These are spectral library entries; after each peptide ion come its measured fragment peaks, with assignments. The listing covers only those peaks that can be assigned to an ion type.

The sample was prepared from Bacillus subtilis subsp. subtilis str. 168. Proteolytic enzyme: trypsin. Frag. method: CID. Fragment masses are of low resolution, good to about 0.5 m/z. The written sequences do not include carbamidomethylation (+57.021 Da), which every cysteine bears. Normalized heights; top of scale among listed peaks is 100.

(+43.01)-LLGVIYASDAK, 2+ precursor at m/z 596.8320
m/z:218.24 rel:5 annotation:y(2)
m/z:270.26 rel:5 annotation:b(2)
m/z:327.14 rel:39 annotation:b(3)
m/z:333.16 rel:20 annotation:y(3)
m/z:398.26 rel:7 annotation:a(4)
m/z:420.25 rel:29 annotation:y(4)
m/z:426.26 rel:41 annotation:b(4)
m/z:491.32 rel:21 annotation:y(5)
m/z:518.93 rel:11 annotation:y(10)²⁺
m/z:539.29 rel:39 annotation:b(5)
m/z:587.64 rel:22 annotation:precursor-H2O²⁺
m/z:654.32 rel:50 annotation:y(6)
m/z:702.44 rel:28 annotation:b(6)
m/z:767.45 rel:100 annotation:y(7)
m/z:773.51 rel:28 annotation:b(7)
m/z:860.45 rel:26 annotation:b(8)
m/z:866.55 rel:10 annotation:y(8)
m/z:923.63 rel:28 annotation:y(9)
m/z:1036.54 rel:14 annotation:y(10)
m/z:1037.41 rel:3 annotation:y(10) iso1
Est. probability: 0.90

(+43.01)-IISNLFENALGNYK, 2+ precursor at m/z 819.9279
m/z:310.24 rel:24 annotation:y(2)
m/z:424.23 rel:16 annotation:y(3)
m/z:471.46 rel:9 annotation:b(4)
m/z:481.27 rel:81 annotation:y(4)
m/z:584.36 rel:69 annotation:b(5)
m/z:594.40 rel:26 annotation:y(5)
m/z:665.46 rel:13 annotation:y(6)
m/z:685.65 rel:9 annotation:y(12)²⁺
m/z:714.55 rel:7 annotation:b(6)-NH3
m/z:731.51 rel:13 annotation:b(6)
m/z:742.03 rel:47 annotation:y(13)²⁺
m/z:779.49 rel:43 annotation:y(7)
m/z:860.62 rel:10 annotation:b(7)
m/z:908.60 rel:48 annotation:y(8)
m/z:1045.57 rel:78 annotation:b(9)
m/z:1055.70 rel:100 annotation:y(9)
m/z:1158.78 rel:58 annotation:b(10)
m/z:1168.71 rel:12 annotation:y(10)
m/z:1215.70 rel:29 annotation:b(11)
m/z:1282.80 rel:11 annotation:y(11)
m/z:1329.70 rel:29 annotation:b(12)
m/z:1465.85 rel:8 annotation:y(13)-NH3
m/z:1492.84 rel:31 annotation:b(13)
Est. probability: 0.90